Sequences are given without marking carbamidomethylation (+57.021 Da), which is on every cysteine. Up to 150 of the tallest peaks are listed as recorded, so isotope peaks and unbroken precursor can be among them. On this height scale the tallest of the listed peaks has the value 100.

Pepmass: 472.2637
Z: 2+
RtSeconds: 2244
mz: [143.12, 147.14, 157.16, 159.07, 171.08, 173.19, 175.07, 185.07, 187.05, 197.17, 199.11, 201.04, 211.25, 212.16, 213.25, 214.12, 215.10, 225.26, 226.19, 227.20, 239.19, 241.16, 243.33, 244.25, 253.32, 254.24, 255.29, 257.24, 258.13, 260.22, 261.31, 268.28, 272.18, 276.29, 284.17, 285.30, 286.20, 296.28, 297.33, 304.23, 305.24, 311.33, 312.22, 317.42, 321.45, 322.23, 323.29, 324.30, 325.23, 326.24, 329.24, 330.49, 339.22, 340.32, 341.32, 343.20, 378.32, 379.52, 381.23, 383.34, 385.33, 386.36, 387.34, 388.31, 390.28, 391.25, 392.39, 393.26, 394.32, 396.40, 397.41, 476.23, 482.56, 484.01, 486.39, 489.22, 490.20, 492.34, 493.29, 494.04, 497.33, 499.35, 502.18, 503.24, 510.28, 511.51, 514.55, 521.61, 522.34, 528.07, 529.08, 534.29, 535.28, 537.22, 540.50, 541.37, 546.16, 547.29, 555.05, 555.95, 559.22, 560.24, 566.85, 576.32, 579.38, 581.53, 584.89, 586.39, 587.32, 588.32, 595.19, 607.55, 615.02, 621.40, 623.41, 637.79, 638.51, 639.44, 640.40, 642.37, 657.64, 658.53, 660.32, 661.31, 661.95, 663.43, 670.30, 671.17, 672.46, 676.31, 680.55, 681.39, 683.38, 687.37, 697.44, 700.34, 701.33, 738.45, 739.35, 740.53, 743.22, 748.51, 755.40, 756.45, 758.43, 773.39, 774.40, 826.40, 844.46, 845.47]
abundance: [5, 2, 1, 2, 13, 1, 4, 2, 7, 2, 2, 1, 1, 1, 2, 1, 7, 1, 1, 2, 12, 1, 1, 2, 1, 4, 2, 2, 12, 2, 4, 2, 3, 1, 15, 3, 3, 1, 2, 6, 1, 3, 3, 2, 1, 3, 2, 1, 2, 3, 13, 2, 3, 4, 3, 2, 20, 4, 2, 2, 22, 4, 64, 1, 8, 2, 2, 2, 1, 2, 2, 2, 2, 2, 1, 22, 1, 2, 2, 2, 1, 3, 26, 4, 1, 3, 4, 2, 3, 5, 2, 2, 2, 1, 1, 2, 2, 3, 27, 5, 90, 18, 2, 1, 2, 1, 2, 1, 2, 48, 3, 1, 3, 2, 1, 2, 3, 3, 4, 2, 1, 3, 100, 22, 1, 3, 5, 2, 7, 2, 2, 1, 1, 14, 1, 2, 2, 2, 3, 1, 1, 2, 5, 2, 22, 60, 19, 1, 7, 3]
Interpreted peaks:
147.14 → y1+ +K
502.18 → y6+
559.22 → y7+ +G
660.32 → y8+ +T
773.39 → y9+ +I
387.34 → y9++
844.46 → y10+ +A
171.08 → b2+ +VA
284.17 → b3+ +I
385.33 → b4+ +T
499.35 → b6+ +GG
187.05 → y2-NH3+
642.37 → y8-H2O+
755.40 → y9-H2O+
378.32 → y9-H2O++
143.12 → a2+
386.36 → b4+ M+1
503.24 → y6+ M+1
560.24 → y7+ M+1
661.31 → y8+ M+1
756.45 → y9-H2O+ M+1
774.40 → y9+ M+1
845.47 → y10+ M+1
Suggested sequence: VAITGGPSGGK [confident, 99%]
Mods: none; Calculated mass: 942.5134 Da; Error: -0.6 ppm; Share of listed intensity explained: 54%; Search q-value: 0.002; From protein: NadR/Ttd14 AAA domain-containing protein (B9G79_07265, A0A1Z3N7F6); Protein's organism: Bdellovibrio bacteriovorus

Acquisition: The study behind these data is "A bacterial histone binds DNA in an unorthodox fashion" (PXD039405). enzyme=trypsin. Note that fragmentation was by CID. Fragment m/z values are accurate only to about 0.5.